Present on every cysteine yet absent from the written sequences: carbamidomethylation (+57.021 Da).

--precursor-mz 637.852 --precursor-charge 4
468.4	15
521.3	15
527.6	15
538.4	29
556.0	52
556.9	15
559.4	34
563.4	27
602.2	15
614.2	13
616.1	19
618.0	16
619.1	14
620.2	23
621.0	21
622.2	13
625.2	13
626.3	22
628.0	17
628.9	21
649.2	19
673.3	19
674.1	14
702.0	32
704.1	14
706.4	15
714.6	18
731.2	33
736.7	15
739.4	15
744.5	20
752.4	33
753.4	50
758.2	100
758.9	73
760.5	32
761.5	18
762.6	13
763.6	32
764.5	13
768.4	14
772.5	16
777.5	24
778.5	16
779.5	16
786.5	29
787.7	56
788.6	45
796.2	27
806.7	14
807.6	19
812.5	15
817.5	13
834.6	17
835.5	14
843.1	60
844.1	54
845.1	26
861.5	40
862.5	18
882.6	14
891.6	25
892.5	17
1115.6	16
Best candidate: YLMKEPVLNDDLPSRLLYGAIK
Match probability: 99%
Mods: none
Elemental formula: C117H190N28O33S
Calculated mass: 2547.3771 Da
Share of listed intensity explained: 21%
Bond coverage: 7 of 21
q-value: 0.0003
Protein: Dimethylaniline monooxygenase [N-oxide-forming] 2 (Fmo2, Q8K2I3)
Residues whose order the peaks leave open: Y1-L2, M3-V7, P13-R15, L16-K22
Ion assignments: 777.5 (y7+) | 559.4 (y10++) | 616.1 (y11++) | 731.2 (y13++) | 787.7 (y14++) | 758.2 (y20+++) | 861.5 (b7+) | 778.5 (y7+ iso1) | 862.5 (b7+ iso1)

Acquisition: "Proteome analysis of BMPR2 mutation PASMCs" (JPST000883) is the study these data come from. Species of origin: Mus musculus. Experimental condition: material: pulmonary artery smooth muscle cells; genotype: BMPR2 mutant, PERK conditional knockout; treatment: hypoxia. The digest was prepared with trypsin. The data come from Orbitrap Fusion ETD. MS2 resolution: low (0.5 m/z tolerance).